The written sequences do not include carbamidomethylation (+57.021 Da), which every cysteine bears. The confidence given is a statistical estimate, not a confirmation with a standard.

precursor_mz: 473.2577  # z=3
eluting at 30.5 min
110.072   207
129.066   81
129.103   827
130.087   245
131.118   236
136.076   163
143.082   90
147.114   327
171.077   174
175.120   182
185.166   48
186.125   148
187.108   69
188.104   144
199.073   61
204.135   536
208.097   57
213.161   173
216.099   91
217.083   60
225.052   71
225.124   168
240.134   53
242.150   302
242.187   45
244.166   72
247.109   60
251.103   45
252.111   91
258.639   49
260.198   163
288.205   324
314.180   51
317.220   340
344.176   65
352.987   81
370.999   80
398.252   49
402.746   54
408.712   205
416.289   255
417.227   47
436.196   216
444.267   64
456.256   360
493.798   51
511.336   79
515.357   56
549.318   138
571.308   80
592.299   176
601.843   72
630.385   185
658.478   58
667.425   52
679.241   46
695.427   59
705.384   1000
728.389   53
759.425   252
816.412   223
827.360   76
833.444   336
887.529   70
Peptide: NTSEVKEDVVLGK [0.99]
Mods: none | Elemental formula: C60H104N16O23 | Error: +3.7 ppm | Explained intensity: 38% | Bond coverage: 10 of 12 | Protein match: Centriolar coiled-coil protein of 110 kDa (CCP110, O43303) | Species: Homo sapiens
Annotation:
y1-H2O: 129.103
y1-NH3: 130.087
y1: 147.114
y2-H2O: 186.125
y2-NH3: 187.108
a2: 188.104
b2-NH3: 199.073
y2: 204.135
b2: 216.099
y3: 317.220
y4: 416.289
y8^2: 444.267
y9^2: 493.798
y5: 515.357
y10-H2O^2: 549.318
y11^2: 601.843
y6: 630.385
y7: 759.425
y8: 887.529

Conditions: The sample derives from Homo sapiens. Cleavage enzyme: trypsin. Fragmentation = HCD.